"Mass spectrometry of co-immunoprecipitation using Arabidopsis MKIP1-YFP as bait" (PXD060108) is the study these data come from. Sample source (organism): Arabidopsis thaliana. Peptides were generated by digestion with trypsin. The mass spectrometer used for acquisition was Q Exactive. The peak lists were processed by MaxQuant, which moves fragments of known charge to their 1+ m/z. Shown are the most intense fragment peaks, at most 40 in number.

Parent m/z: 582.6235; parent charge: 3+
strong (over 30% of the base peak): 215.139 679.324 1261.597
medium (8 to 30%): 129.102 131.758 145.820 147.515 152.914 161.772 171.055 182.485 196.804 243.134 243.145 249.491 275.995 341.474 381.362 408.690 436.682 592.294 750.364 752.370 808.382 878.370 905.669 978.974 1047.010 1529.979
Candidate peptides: {"LENKPVGEEASSETQK": 0.90}
Elemental formula: C72H120N20O30
Error: +0.4 ppm
Bonds covered: 5 of 15
Stretches of unproven order: L1-E2, N3-K4, P5-E9, S12-K16
Interpreted peaks:
1261.597: y12
679.324: y6
215.139: a2
752.370: y14²⁺
750.364: y7
808.382: y15-NH3²⁺
243.134: b2
592.294: y5
129.102: y1-H2O
243.145: internal NK